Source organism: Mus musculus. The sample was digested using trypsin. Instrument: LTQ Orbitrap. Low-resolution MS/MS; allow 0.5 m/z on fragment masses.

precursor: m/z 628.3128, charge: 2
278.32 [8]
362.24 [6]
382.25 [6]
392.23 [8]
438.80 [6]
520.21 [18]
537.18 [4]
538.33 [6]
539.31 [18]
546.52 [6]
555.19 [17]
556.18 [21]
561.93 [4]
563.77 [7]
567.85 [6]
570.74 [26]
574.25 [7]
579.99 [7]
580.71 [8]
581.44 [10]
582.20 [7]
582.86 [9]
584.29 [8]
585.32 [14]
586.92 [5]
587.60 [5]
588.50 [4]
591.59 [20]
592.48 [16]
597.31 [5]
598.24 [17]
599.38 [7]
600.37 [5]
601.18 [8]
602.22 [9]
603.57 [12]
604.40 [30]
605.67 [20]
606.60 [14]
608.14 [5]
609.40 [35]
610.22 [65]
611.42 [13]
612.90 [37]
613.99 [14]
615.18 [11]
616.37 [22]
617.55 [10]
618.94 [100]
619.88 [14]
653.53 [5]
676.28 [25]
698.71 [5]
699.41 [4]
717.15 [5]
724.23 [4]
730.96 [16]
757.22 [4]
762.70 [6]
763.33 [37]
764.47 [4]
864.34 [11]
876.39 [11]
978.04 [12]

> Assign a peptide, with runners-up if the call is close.
* DTYLSHFNPR[Label:13C(6)]: confident, 99%

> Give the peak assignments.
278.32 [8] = y2
362.24 [6] = b3-H2O
382.25 [6] = y6²⁺
392.23 [8] = y3
438.80 [6] = y7²⁺
520.21 [18] = y8²⁺
537.18 [4] = unknown
538.33 [6] = unknown
539.31 [18] = y4
546.52 [6] = unknown
555.19 [17] = unknown
556.18 [21] = unknown
561.93 [4] = unknown
563.77 [7] = unknown
567.85 [6] = unknown
570.74 [26] = y9²⁺
574.25 [7] = unknown
579.99 [7] = unknown
580.71 [8] = unknown
581.44 [10] = unknown
582.20 [7] = unknown
582.86 [9] = unknown
584.29 [8] = unknown
585.32 [14] = unknown
586.92 [5] = unknown
587.60 [5] = unknown
588.50 [4] = unknown
591.59 [20] = unknown
592.48 [16] = unknown
597.31 [5] = unknown
598.24 [17] = unknown
599.38 [7] = unknown
600.37 [5] = unknown
601.18 [8] = unknown
602.22 [9] = unknown
603.57 [12] = unknown
604.40 [30] = unknown
605.67 [20] = unknown
606.60 [14] = unknown
608.14 [5] = unknown
609.40 [35] = unknown
610.22 [65] = unknown
611.42 [13] = unknown
612.90 [37] = unknown
613.99 [14] = unknown
615.18 [11] = unknown
616.37 [22] = unknown
617.55 [10] = unknown
618.94 [100] = parent-H2O²⁺
619.88 [14] = unknown
653.53 [5] = unknown
676.28 [25] = y5
698.71 [5] = unknown
699.41 [4] = unknown
717.15 [5] = b6
724.23 [4] = unknown
730.96 [16] = unknown
757.22 [4] = unknown
762.70 [6] = unknown
763.33 [37] = y6
764.47 [4] = y6 isotope
864.34 [11] = b7
876.39 [11] = y7
978.04 [12] = unknown

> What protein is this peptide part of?
Nicotinamide N-methyltransferase (Nnmt, O55239), residues 9 to 18.

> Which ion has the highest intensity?
Assignment for m/z 618.94: parent-H2O²⁺, i.e. the whole peptide after loss of water.

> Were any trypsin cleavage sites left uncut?
No.

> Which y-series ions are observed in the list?
y2, y3, y4, y5, y6, y7, y8 and y9.